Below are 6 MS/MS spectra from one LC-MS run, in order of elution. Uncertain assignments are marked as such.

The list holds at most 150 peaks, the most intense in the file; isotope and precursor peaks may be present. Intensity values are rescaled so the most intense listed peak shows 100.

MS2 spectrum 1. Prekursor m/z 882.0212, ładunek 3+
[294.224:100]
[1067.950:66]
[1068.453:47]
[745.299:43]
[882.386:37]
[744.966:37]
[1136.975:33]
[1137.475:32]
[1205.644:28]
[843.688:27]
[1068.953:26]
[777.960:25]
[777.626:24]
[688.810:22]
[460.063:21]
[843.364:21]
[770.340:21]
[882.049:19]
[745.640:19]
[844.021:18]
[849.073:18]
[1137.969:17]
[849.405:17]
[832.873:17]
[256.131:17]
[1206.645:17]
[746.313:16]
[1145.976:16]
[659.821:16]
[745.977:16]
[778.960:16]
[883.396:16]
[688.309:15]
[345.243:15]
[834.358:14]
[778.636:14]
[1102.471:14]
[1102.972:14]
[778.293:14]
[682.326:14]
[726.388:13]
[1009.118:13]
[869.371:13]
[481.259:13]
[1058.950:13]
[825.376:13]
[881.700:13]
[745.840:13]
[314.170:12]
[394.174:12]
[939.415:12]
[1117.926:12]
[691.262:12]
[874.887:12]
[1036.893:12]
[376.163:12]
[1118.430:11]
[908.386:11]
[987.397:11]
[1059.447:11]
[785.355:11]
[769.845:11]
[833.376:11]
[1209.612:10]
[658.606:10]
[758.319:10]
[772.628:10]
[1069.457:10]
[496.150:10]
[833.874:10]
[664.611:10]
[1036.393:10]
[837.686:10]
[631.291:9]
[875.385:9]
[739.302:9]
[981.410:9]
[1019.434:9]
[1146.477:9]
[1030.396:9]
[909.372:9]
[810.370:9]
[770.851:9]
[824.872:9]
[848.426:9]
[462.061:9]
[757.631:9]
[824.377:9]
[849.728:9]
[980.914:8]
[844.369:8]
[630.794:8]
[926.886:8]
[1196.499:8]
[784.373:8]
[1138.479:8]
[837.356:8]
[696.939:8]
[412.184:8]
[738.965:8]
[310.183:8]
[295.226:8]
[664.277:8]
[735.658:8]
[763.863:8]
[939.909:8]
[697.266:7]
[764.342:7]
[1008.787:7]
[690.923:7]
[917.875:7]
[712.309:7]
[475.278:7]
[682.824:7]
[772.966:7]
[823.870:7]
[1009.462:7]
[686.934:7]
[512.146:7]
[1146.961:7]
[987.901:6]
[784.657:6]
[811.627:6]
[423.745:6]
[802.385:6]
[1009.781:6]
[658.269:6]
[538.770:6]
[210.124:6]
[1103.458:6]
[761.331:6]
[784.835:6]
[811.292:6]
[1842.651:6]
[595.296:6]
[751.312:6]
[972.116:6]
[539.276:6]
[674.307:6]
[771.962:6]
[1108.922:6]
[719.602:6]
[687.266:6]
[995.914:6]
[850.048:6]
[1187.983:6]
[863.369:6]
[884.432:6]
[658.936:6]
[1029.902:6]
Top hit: GPTSS[Phospho]PC[Carbamidomethyl]EEEGDEGEEDR[Label:13C(6)]TSDLR[Label:13C(6)]
Conf.: 0.95
Other contenders: GPTS[Phospho]SPC[Carbamidomethyl]EEEGDEGEEDR[Label:13C(6)]TSDLR[Label:13C(6)] 0.05
These differ only in where the modification sits.
Mods: phosphorylation on S5, carbamidomethylation on C7, a heavy SILAC label on R18 and a heavy SILAC label on R23 | Formula: C86[13C]12H155N30O51PS | Monoisotopic mass: 2643.0318 Da | Residues the ladder does not order: G1-T3, S4-S5, G11-D12, G14-D21, L22-R23
Fragment annotation, assuming the first: [(294.224, "y2"), (595.296, "y10 2+"), (659.821, "y11 2+"), (745.840, "y13 2+"), (810.370, "y14 2+"), (874.887, "y15 2+"), (939.415, "y16 2+"), (1019.434, "y17 2+"), (1067.950, "y18 2+"), (256.131, "b3"), (1058.950, "y18-H2O 2+"), (1102.471, "y19-H3PO4 2+"), (1145.976, "y20-H3PO4 2+"), (1196.499, "y21-H3PO4 2+"), (412.184, "b5-H3PO4"), (295.226, "y2 isotope"), (875.385, "y15 2+ isotope"), (939.909, "y16 2+ isotope"), (1059.447, "y18-H2O 2+ isotope"), (1068.453, "y18 2+ isotope"), (1068.953, "y18 2+ 2nd isotope"), (1069.457, "y18 2+ 3rd isotope"), (1102.972, "y19-H3PO4 2+ isotope"), (1146.477, "y20-H3PO4 2+ isotope")]

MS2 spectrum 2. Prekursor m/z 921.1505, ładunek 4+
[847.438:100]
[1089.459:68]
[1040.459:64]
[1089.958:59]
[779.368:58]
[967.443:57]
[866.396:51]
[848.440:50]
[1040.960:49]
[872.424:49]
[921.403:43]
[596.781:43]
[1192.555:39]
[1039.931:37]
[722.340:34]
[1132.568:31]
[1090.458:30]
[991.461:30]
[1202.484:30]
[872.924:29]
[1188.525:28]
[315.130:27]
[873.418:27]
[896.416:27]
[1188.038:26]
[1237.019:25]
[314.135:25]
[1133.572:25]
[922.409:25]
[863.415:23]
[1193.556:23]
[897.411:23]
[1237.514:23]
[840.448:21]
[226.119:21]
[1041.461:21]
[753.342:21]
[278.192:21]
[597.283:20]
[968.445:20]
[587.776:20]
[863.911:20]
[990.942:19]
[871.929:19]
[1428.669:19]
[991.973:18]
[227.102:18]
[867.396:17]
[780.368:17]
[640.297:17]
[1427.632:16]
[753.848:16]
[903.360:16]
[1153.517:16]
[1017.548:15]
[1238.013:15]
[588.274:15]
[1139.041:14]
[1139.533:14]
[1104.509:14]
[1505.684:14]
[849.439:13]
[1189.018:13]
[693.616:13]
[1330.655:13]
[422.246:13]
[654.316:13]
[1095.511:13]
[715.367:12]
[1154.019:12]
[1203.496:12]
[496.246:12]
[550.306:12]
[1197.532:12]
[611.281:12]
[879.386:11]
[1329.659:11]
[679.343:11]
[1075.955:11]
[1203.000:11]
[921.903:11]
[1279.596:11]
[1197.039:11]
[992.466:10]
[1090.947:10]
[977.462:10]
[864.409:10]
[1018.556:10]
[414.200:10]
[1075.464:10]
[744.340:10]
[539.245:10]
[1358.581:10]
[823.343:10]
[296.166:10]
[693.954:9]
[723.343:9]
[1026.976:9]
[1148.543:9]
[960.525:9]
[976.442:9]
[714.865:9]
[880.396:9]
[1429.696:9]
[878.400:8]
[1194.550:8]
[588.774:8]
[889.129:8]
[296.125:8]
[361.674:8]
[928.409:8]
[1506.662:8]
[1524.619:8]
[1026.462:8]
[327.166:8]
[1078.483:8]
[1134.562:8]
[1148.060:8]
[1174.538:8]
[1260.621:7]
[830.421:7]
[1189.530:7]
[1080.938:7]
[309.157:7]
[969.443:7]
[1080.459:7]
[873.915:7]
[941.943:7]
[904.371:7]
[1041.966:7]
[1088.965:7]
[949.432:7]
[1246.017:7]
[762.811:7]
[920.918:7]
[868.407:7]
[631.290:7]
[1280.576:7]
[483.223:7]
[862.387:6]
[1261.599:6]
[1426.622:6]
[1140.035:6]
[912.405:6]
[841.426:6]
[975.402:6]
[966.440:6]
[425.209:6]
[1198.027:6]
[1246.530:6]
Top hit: unidentified

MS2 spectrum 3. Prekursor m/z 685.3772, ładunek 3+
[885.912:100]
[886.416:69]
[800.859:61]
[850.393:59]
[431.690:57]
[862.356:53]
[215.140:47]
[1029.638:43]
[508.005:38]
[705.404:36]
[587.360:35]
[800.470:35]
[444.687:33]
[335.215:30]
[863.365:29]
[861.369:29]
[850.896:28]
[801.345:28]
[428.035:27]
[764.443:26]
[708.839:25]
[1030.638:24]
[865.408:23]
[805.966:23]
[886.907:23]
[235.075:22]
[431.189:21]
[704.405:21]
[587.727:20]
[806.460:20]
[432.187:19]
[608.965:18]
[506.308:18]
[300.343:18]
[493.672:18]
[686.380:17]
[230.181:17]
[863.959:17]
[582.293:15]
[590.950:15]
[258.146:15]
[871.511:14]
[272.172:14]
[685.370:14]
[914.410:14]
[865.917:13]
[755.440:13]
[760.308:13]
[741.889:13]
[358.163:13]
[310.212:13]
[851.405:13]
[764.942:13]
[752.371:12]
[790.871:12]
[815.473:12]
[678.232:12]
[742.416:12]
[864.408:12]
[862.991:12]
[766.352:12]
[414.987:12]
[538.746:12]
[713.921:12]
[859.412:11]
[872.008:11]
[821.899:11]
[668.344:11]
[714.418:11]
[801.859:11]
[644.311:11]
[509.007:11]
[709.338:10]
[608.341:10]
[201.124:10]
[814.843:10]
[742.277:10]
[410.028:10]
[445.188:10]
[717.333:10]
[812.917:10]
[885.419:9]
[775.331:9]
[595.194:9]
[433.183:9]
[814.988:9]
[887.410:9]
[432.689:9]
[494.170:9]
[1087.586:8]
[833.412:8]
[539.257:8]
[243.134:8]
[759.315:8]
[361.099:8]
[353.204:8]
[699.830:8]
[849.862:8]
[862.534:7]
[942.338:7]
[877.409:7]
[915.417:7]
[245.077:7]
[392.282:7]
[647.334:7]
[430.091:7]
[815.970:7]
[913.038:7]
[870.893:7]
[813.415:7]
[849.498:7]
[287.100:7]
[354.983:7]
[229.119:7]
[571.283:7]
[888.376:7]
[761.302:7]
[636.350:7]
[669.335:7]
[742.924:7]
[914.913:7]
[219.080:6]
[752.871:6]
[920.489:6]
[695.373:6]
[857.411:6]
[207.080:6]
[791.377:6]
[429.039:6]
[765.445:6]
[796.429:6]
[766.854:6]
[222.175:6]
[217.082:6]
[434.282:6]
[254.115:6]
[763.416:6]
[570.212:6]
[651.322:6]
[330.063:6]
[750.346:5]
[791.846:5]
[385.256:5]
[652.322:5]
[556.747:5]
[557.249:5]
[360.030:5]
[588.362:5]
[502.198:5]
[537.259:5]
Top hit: LTLTTSQS[Phospho]LPK[Label:2H(4)]PSSHGLAK[Label:2H(4)]
Conf.: 0.35
Other contenders: LTLTTS[Phospho]QSLPK[Label:2H(4)]PSSHGLAK[Label:2H(4)] 0.20
These differ only in where the modification sits.
Fragment annotation, assuming the first: [(222.175, "y2"), (392.282, "y4"), (800.470, "y8"), (1029.638, "y10"), (863.959, "y16 2+"), (920.489, "y17 2+"), (215.140, "b2"), (506.308, "y10-H2O 2+"), (713.921, "y14-H3PO4 2+"), (764.443, "y15-H3PO4 2+"), (871.511, "y17-H3PO4 2+"), (310.212, "b3-H2O"), (714.418, "y14-H3PO4 2+ isotope"), (764.942, "y15-H3PO4 2+ isotope"), (765.445, "y15-H3PO4 2+ 2nd isotope"), (872.008, "y17-H3PO4 2+ isotope"), (1030.638, "y10 isotope")]

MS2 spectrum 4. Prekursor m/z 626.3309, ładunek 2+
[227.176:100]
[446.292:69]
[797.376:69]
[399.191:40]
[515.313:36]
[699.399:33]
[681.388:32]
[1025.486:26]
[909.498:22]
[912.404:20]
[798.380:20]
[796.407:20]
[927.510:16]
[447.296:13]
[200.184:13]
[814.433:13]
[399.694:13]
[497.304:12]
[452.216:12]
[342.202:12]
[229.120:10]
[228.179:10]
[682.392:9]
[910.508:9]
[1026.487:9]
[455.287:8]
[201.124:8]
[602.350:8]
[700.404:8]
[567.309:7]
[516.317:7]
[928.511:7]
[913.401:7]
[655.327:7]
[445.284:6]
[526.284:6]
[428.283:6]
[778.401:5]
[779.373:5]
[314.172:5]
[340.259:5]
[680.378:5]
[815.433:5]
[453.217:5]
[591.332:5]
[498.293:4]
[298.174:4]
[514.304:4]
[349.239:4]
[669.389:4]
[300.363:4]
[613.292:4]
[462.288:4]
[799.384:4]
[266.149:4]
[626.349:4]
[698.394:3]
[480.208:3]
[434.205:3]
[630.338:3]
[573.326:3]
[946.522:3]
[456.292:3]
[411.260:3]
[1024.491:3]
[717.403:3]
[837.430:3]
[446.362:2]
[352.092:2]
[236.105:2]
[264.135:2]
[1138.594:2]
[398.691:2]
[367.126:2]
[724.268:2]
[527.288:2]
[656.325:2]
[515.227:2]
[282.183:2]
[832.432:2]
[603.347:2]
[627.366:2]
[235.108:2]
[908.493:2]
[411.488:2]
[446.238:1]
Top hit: LLLDPSS[Phospho]PPTK[Label:2H(4)]
Conf.: 0.98
Mods: phosphorylation on S7 and a SILAC label on K11 | Formula: C53H87[2H]4N12O20P | Monoisotopic mass: 1250.6461 Da | Residues the ladder does not order: P5-S6, P9-K11
Fragment annotation: [(349.239, "y3"), (446.292, "y4"), (613.292, "y5"), (797.376, "y7"), (399.191, "y7 2+"), (912.404, "y8"), (1025.486, "y9"), (227.176, "b2"), (340.259, "b3"), (455.287, "b4"), (428.283, "y4-H2O"), (515.313, "y5-H3PO4"), (602.350, "y6-H3PO4"), (699.399, "y7-H3PO4"), (814.433, "y8-H3PO4"), (927.510, "y9-H3PO4"), (201.124, "LD-CO internal"), (229.120, "LD internal"), (342.202, "LLD internal"), (352.092, "PSS[Phospho] internal"), (228.179, "b2 isotope"), (399.694, "y7 2+ isotope"), (447.296, "y4 isotope"), (456.292, "b4 isotope"), (516.317, "y5-H3PO4 isotope"), (700.404, "y7-H3PO4 isotope"), (798.380, "y7 isotope"), (799.384, "y7 2nd isotope"), (815.433, "y8-H3PO4 isotope"), (913.401, "y8 isotope"), (928.511, "y9-H3PO4 isotope"), (1026.487, "y9 isotope")]

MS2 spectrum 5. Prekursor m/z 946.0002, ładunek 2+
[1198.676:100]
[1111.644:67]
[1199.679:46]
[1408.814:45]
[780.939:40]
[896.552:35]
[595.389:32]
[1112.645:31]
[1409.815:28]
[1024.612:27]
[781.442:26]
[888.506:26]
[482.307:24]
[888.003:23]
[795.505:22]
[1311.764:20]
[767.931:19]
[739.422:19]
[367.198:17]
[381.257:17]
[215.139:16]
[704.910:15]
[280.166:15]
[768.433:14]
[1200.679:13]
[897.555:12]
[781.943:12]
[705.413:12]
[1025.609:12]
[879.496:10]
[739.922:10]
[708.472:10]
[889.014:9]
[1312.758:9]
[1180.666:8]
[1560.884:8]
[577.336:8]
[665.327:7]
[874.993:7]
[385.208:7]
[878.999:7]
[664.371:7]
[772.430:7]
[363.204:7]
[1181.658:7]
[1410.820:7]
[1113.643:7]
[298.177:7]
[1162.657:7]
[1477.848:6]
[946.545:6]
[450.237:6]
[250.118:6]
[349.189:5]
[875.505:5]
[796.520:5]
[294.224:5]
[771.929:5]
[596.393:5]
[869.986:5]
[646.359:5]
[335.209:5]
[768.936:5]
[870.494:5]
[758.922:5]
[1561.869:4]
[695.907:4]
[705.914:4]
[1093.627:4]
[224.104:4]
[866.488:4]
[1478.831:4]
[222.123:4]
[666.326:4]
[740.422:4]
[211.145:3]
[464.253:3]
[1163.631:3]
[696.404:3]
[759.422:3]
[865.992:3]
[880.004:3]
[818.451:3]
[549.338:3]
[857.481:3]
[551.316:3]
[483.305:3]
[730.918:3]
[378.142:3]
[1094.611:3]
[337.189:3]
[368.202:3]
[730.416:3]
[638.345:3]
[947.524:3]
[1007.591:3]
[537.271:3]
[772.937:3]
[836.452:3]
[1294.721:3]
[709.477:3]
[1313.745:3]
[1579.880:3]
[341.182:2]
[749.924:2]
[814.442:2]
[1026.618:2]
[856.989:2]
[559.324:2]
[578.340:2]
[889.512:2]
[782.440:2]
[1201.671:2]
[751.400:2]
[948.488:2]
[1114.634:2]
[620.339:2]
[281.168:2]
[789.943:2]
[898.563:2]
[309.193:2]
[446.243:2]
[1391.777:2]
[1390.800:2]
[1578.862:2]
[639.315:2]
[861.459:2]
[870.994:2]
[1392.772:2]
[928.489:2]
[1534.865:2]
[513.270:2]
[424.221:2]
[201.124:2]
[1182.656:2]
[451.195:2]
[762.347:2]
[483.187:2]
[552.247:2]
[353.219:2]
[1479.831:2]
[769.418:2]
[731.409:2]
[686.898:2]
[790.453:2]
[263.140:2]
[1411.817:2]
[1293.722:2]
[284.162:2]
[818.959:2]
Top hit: LTTS[Phospho]PLSSQTSILTSLR[Label:13C(6)]
Conf.: 0.60
Other contenders: LTT[Phospho]SPLSSQTSILTSLR[Label:13C(6)] 0.35
These differ only in where the modification sits.
Fragment annotation, assuming the first: [(294.224, "y2"), (381.257, "y3"), (482.307, "y4"), (595.389, "y5"), (708.472, "y6"), (795.505, "y7"), (896.552, "y8"), (1024.612, "y9"), (1111.644, "y10"), (1198.676, "y11"), (1311.764, "y12"), (1408.814, "y13"), (704.910, "y13 2+"), (215.139, "b2"), (483.187, "b4"), (1007.591, "y9-NH3"), (1093.627, "y10-H2O"), (1094.611, "y10-NH3"), (1180.666, "y11-H2O"), (1390.800, "y13-H2O"), (1391.777, "y13-NH3"), (695.907, "y13-H2O 2+"), (1477.848, "y14-H3PO4"), (739.422, "y14-H3PO4 2+"), (789.943, "y15-H3PO4 2+"), (298.177, "b3-H2O"), (385.208, "b4-H3PO4"), (762.347, "b7-H2O"), (769.418, "b8-H3PO4"), (201.124, "LS internal"), (211.145, "PL internal"), (378.142, "S[Phospho]PL internal"), (513.270, "PLSSQ internal"), (596.393, "y5 isotope"), (696.404, "y13-H2O 2+ isotope"), (705.413, "y13 2+ isotope"), (705.914, "y13 2+ 2nd isotope"), (709.477, "y6 isotope"), (739.922, "y14-H3PO4 2+ isotope"), (740.422, "y14-H3PO4 2+ 2nd isotope"), (897.555, "y8 isotope"), (898.563, "y8 2nd isotope"), (1025.609, "y9 isotope"), (1026.618, "y9 2nd isotope"), (1112.645, "y10 isotope"), (1113.643, "y10 2nd isotope"), (1199.679, "y11 isotope"), (1200.679, "y11 2nd isotope"), (1312.758, "y12 isotope"), (1392.772, "y13-NH3 isotope"), (1409.815, "y13 isotope"), (1410.820, "y13 2nd isotope"), (1411.817, "y13 3rd isotope")]

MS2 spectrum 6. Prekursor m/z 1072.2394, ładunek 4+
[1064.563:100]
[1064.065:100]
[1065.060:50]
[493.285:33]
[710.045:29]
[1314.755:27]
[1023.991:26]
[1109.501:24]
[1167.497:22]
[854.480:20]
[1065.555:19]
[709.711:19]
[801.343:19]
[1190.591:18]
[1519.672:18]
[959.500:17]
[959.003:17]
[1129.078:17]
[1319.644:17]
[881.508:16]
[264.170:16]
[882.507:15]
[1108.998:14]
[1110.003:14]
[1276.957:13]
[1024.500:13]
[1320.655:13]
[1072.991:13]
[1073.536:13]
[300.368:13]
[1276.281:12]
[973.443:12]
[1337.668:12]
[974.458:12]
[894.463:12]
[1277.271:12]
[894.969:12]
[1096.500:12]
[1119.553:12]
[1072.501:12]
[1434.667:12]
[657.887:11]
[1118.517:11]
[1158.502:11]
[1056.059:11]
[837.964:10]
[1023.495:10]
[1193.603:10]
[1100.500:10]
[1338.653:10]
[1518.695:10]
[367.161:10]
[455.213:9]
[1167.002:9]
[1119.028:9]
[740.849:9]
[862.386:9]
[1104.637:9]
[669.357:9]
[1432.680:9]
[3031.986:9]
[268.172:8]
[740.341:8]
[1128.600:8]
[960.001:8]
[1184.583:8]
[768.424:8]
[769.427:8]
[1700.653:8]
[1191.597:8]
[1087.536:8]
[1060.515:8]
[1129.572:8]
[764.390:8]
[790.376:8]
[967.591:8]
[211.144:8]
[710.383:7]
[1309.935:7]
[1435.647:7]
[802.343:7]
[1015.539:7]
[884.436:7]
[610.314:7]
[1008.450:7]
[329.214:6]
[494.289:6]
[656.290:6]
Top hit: MK[Label:2H(4)]PPSSIQTSEFDS[Phospho]S[Phospho]DEEPIEDEQTPIHISWLSLSR[Label:13C(6)]
Conf.: 0.15
Other contenders: MK[Label:2H(4)]PPSS[Phospho]IQTS[Phospho]EFDSSDEEPIEDEQTPIHISWLSLSR[Label:13C(6)] 0.10; MK[Label:2H(4)]PPS[Phospho]SIQTS[Phospho]EFDSSDEEPIEDEQTPIHISWLSLSR[Label:13C(6)] 0.10; MK[Label:2H(4)]PPS[Phospho]S[Phospho]IQTSEFDSSDEEPIEDEQTPIHISWLSLSR[Label:13C(6)] 0.05
These differ only in where the modification sits.
Fragment annotation, assuming the first: [(268.172, "y2"), (854.480, "y7"), (1104.637, "y9"), (1314.755, "y11"), (657.887, "y11 2+"), (894.463, "y15 2+"), (959.003, "y16 2+"), (1015.539, "y17 2+"), (1064.065, "y18 2+"), (709.711, "y18 3+"), (1128.600, "y19 2+"), (264.170, "b2"), (1190.591, "b11"), (1337.668, "b12"), (1184.583, "y20-NH3 2+"), (1319.644, "b12-H2O"), (1434.667, "b13-H2O"), (1435.647, "b13-NH3"), (801.343, "b14-H2O 2+"), (455.213, "PIED internal"), (710.045, "y18 3+ isotope"), (710.383, "y18 3+ 2nd isotope"), (894.969, "y15 2+ isotope"), (959.500, "y16 2+ isotope"), (960.001, "y16 2+ 2nd isotope"), (1064.563, "y18 2+ isotope"), (1065.060, "y18 2+ 2nd isotope"), (1065.555, "y18 2+ 3rd isotope"), (1191.597, "b11 isotope"), (1320.655, "b12-H2O isotope")]

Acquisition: The biological source of the sample is Homo sapiens. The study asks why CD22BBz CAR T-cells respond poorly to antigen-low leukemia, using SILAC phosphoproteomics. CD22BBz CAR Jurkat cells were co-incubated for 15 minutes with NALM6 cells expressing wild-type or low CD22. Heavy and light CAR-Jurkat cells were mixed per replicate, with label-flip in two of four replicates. Sample conditions: strain: Jurkat (CD22BBz CAR clone) co-incubated with NALM6; material: cells; time: 15 min co-incubation; extract: phosphopeptides (TiO2 and Fe-NTA enrichment); fraction: high pH fraction 6. Enzyme: trypsin. Fragment spectra were generated by HCD and measured on Q Exactive HF-X.